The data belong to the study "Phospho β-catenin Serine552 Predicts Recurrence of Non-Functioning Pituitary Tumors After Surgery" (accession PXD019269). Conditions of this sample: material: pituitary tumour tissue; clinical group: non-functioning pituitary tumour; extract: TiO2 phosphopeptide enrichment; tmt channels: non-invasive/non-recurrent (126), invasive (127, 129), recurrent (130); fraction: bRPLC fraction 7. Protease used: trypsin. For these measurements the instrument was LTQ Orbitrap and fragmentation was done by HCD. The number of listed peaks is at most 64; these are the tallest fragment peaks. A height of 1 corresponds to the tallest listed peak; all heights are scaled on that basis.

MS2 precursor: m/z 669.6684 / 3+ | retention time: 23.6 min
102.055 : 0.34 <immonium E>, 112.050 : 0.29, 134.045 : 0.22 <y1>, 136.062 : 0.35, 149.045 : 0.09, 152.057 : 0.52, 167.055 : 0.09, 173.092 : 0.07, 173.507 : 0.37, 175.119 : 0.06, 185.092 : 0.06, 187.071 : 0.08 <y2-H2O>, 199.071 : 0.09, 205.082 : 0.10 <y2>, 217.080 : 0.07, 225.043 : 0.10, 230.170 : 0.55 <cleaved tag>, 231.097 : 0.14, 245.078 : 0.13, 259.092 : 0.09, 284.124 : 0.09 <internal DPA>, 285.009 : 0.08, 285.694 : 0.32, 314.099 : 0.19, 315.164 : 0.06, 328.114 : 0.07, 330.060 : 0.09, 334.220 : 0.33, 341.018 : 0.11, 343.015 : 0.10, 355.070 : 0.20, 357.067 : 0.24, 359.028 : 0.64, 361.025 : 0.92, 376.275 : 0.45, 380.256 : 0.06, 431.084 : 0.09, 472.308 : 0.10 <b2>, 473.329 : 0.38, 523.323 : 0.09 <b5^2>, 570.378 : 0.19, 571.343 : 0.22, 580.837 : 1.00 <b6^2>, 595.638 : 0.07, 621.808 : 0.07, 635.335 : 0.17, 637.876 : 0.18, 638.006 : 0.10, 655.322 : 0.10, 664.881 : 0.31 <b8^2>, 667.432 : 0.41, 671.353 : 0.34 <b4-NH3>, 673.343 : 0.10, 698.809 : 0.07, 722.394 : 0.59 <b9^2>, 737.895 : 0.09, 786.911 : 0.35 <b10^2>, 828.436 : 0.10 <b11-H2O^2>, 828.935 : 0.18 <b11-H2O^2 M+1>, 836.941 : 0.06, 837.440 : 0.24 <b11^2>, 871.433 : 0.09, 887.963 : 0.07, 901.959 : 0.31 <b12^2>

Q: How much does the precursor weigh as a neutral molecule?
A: The neutral mass is 2005.983 Da, from (m/z − 1.00728) × 3.

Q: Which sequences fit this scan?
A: NK[TMT6plex]ESK[TMT6plex]DPADETEAD [99%]

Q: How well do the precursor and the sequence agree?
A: Against the calculated m/z of 669.6688, the error is -0.6 ppm.

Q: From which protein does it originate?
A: Stathmin (STMN1, P16949), residues 136 to 149.

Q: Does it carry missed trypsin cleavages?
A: 2; cleavage was missed after K2 and K5.